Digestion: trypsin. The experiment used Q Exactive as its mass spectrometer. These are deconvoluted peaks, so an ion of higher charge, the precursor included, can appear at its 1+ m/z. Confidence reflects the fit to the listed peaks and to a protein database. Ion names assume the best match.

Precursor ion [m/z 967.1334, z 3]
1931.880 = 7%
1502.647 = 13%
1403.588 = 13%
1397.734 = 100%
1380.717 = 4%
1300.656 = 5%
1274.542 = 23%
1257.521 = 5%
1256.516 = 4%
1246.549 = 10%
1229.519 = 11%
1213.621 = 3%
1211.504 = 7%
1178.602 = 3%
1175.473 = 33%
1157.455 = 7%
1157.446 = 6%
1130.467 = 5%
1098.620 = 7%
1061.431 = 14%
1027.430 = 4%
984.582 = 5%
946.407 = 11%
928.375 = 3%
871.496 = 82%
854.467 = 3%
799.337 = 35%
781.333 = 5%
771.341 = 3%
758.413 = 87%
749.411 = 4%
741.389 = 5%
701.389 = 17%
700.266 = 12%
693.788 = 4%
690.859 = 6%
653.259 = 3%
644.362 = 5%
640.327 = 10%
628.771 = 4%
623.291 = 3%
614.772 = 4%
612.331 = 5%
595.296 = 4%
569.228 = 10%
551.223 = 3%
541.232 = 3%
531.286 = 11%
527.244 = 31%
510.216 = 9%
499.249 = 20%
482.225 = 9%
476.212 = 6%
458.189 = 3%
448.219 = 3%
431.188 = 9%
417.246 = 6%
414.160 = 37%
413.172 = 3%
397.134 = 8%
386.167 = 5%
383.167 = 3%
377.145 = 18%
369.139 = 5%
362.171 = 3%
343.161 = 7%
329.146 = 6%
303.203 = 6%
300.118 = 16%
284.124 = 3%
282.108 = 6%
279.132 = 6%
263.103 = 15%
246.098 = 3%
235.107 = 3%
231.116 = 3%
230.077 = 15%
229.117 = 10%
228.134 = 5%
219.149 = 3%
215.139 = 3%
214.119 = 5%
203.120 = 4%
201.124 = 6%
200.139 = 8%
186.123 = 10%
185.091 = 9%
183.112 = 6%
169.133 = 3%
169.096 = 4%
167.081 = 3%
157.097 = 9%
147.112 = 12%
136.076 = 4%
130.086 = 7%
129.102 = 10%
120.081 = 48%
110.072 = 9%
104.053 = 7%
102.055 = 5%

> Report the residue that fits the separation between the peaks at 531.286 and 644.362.
The observed gap, 113.076, agrees with the residue mass of leucine or isoleucine (L/I), 113.084.

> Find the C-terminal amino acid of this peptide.
That is lysine (K).

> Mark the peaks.
immonium E (102.055), immonium M (104.053), immonium H (110.072), immonium F (120.081), y1-18 (129.102), y1-17 (130.086), y1 (147.112), int GV (157.097), int PS-18 (167.081), int PS (185.091), int NV-28 (186.123), int NI-28 (200.139), int VE-28 (201.124), int MV-28 (203.120), int NV (214.119), int NI (228.134), int VE (229.117), int DN (230.077), int MV (231.116), int FD-28 (235.107), int FD (263.103), int PSD-18 (282.108), int PSD (300.118), y3 (303.203), int DNV (329.146), int NVE (343.161), int VFD (362.171), int FDN (377.145), b4 (383.167), int PSDN (414.160), y4 (417.246), int DNVE (458.189), int VFDN (476.212), int PSDNI (527.244), y5 (531.286), a6 (541.232), b6-18 (551.223), b6 (569.228), b12-18^2+ (628.771), int PSDNIL (640.327), y6 (644.362), y14-17^2+ (690.859), b13-17^2+ (693.788), b7 (700.266), y7 (701.389), y8-17 (741.389), y8 (758.413), a8 (771.341), b8-18 (781.333), b8 (799.337), y9-17 (854.467), y9 (871.496), b9 (946.407), y10 (984.582), b10 (1061.431), y11 (1098.620), b11-18 (1157.455), b11 (1175.473), a12 (1246.549), b12-18 (1256.516), b12-17 (1257.521), b12 (1274.542), y14-17 (1380.717), y14 (1397.734), b13 (1403.588), b14 (1502.647)

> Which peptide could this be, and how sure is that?
* GSHTGEMVFDNVEVPSDNILGGLNNGVK (prob. 0.99)

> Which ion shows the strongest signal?
The signal at m/z 1397.734 is annotated y14: the last 14 residues (PSDNILGGLNNGVK), charge 1+.

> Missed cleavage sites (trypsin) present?
No site was missed.

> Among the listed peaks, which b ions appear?
b4, b6, b7, b8, b9, b10, b11, b12, b13 and b14.

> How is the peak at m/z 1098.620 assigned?
At m/z 1098.620: y11, corresponding to the last 11 residues (NILGGLNNGVK), charge 1+.